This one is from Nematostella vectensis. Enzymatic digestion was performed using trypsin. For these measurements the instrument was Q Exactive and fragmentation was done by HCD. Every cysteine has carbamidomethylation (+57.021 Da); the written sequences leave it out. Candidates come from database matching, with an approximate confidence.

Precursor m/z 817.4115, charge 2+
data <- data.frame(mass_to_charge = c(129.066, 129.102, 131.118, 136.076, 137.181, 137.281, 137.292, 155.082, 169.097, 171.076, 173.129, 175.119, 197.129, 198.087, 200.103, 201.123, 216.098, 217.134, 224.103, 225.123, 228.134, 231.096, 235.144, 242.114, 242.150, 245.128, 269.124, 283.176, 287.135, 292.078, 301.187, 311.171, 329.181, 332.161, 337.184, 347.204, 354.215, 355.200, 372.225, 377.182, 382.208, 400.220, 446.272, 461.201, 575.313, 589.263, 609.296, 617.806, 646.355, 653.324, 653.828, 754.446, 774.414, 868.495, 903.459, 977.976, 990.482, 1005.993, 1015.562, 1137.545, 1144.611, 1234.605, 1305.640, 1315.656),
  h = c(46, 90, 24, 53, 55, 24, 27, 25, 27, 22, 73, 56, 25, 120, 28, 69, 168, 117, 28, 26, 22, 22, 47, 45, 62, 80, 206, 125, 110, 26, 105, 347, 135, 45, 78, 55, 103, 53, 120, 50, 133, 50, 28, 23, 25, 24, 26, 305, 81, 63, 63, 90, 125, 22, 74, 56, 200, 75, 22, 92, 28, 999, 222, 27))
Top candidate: GASIAPFSEQAEVTAR [99%]
Mods: none
Molecular formula: C70H112N20O25
Calculated mass: 1632.8107 Da
Intensity explained: 71%
Cleavages seen: 13 of 15
Protein's organism: Nematostella vectensis
Peak identities: 1234.605 (y11), 311.171 (b4-18), 617.806 (y11^2), 1305.640 (y12), 990.482 (y9), 216.098 (b3), 329.181 (b4), 382.208 (b5-18), 774.414 (y7), 198.087 (b3-18), 372.225 (a5), 217.134 (internal PF-28), 301.187 (a4), 1137.545 (y10), 646.355 (y6), 245.128 (internal PF), 903.459 (y8), 173.129 (internal SI-28), 201.123 (internal SI), 653.828 (y12^2 M+1), 653.324 (y12^2), 175.119 (y1), 347.204 (y3), 400.220 (b5), 129.066 (b2), 332.161 (internal PFS), 446.272 (y4), 200.103 (internal QA), 169.097 (internal AP), 609.296 (y11-17^2), 575.313 (y5), 589.263 (internal PFSEQ), 461.201 (internal PFSE)